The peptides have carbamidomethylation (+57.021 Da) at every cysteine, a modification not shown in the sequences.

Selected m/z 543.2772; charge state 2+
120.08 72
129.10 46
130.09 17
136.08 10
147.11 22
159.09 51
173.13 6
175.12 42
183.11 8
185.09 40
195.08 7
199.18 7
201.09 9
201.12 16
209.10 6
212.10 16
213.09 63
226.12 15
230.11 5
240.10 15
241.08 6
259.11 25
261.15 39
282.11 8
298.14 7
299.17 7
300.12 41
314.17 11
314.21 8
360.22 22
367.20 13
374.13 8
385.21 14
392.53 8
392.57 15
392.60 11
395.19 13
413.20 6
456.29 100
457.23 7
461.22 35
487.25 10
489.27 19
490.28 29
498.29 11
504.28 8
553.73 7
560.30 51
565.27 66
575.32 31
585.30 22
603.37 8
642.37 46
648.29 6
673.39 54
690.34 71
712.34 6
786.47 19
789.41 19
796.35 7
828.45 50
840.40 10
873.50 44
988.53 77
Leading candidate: QEWWPIAR, probability 99%
PTMs: none
Calculated monoisotopic mass: 1084.5454 Da
Precursor mass error: -5.1 ppm
Explained intensity: 21%
Bond coverage: 5 of 7
Source protein: Titin (A0A5K4F423)
Species: Schistosoma mansoni
Observed mass: 1084.540 Da
Ions assigned: 159.09 = immonium W, 175.12 = y(1), 230.11 = a(2), 240.10 = b(2)-H2O, 241.08 = b(2)-NH3, 456.29 = y(4), 642.37 = y(5), 828.45 = y(6), 840.40 = b(6)
Probably mixed in: HAADLGFQVDALSER, 3+, precursor 543.61. Ions: 209.10 = b(2), 504.28 = y(4), 565.27 = b(6), 575.32 = y(5), 690.34 = y(6), 712.34 = b(7), 789.41 = y(7)

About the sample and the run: The sample originates from Schistosoma mansoni. Conditions of this sample: material: esophageal fragment of adult worm; time: adult, 45 days after mouse infection. The protease used was trypsin. The measurements were made on Q Exactive HF.